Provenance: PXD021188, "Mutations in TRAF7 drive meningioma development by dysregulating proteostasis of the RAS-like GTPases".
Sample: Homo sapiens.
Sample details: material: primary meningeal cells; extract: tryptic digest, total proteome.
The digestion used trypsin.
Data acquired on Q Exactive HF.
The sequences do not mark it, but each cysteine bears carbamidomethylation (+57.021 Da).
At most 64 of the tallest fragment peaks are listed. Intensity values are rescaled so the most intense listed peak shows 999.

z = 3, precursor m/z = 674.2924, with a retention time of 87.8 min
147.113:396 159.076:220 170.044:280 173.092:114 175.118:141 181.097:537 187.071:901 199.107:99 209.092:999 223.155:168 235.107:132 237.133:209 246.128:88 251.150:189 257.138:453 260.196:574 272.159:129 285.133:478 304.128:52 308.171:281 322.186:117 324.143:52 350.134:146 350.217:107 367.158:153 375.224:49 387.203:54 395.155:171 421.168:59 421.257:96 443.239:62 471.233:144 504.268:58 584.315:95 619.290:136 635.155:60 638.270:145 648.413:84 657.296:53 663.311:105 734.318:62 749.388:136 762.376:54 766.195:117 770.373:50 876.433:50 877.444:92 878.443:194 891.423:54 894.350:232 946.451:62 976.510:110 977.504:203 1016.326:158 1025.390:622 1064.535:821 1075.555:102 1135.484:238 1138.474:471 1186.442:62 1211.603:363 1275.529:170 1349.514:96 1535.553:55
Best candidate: EPGEYAVHIMCDDEDIK
Probability correct: 99%
Next best: none
PTMs: only the fixed ones
Formula: C85H129N21O32S2
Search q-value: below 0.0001
Organism: Homo sapiens
Precursor neutral mass: 2019.855 Da
Stretches of unproven order: E1-V7
Annotated peaks: 147.113 is y1, 199.107 is a2, 209.092 is b2-H2O, 260.196 is y2, 308.171 is int AVH, 350.134 is int GEY, 350.217 is int VHI, 375.224 is y3, 395.155 is b4-H2O, 421.168 is int GEYA, 421.257 is int AVHI, 471.233 is int YAVH, 504.268 is y4, 619.290 is y5, 638.270 is y10^2+, 734.318 is y6, 894.350 is y7, 1025.390 is y8, 1138.474 is y9, 1275.529 is y10